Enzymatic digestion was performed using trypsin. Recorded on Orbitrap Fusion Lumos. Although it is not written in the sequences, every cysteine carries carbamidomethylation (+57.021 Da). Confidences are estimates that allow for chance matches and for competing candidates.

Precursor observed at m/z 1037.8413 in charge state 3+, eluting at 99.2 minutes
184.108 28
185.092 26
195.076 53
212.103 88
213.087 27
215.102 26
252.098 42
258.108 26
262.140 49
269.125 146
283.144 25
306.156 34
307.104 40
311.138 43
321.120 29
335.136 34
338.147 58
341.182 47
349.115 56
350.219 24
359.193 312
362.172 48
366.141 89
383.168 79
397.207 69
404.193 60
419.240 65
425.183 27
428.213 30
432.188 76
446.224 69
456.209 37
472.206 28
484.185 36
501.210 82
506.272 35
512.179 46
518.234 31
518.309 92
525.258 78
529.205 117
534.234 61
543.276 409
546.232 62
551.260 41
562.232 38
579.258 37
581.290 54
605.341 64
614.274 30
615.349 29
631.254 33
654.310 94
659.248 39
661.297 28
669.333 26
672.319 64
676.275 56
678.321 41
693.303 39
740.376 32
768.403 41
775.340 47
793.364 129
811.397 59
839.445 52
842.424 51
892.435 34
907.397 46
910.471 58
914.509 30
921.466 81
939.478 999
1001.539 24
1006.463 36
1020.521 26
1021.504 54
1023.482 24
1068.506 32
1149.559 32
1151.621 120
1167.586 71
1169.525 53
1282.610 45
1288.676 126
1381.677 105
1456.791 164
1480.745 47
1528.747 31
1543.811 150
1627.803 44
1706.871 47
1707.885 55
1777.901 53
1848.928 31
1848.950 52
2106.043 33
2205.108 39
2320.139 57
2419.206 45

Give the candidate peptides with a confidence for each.
NPGNYFVDVEQAAYSPAHLVPGIEPSPDK - 99%

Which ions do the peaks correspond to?
262.14 -> y2 | 359.19 -> y3 | 446.22 -> y4 | 543.28 -> y5 | 672.32 -> y6 | 842.42 -> y8 | 939.48 -> y9 | 1151.62 -> y11 | 1288.68 -> y12 | 1456.79 -> y14 | 1543.81 -> y15 | 1706.87 -> y16 | 1777.90 -> y17 | 1848.95 -> y18 | 2106.04 -> y20 | 2205.11 -> y21 | 2320.14 -> y22 | 2419.21 -> y23 | 212.10 -> b2 | 269.13 -> b3 | 383.17 -> b4 | 546.23 -> b5 | 693.30 -> b6 | 907.40 -> b8 | 1006.46 -> b9 | 341.18 -> y3-H2O | 428.21 -> y4-H2O | 215.10 -> y4-NH3++ | 654.31 -> y6-H2O | 921.47 -> y9-H2O | 195.08 -> b2-NH3 | 252.10 -> b3-NH3 | 366.14 -> b4-NH3 | 529.21 -> b5-NH3 | 676.28 -> b6-NH3 | 775.34 -> b7-NH3 | 184.11 -> a2 | 518.23 -> a5 | 185.09 -> internal SP | 213.09 -> internal PD | 258.11 -> internal EQ | 283.14 -> internal YF-CO | 306.16 -> internal PAH | 311.14 -> internal YF | 335.14 -> internal GNY | 350.22 -> internal HLV | 362.17 -> internal FVD | 397.21 -> internal PGIE | 419.24 -> internal PAHL | 425.18 -> internal NYF | 432.19 -> internal PGNY | 472.21 -> internal DVEQ | 518.31 -> internal PAHLV | 579.26 -> internal PGNYF | 581.29 -> internal PGIEPS | 678.32 -> internal PGNYFV | 1707.89 -> y16 iso1

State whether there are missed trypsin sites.
The peptide contains none.

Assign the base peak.
m/z 939.478 = y9; the last 9 residues (PGIEPSPDK), charge 1+.

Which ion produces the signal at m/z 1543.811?
The identity of the m/z 1543.811 peak is y15: the last 15 residues (SPAHLVPGIEPSPDK), charge 1+.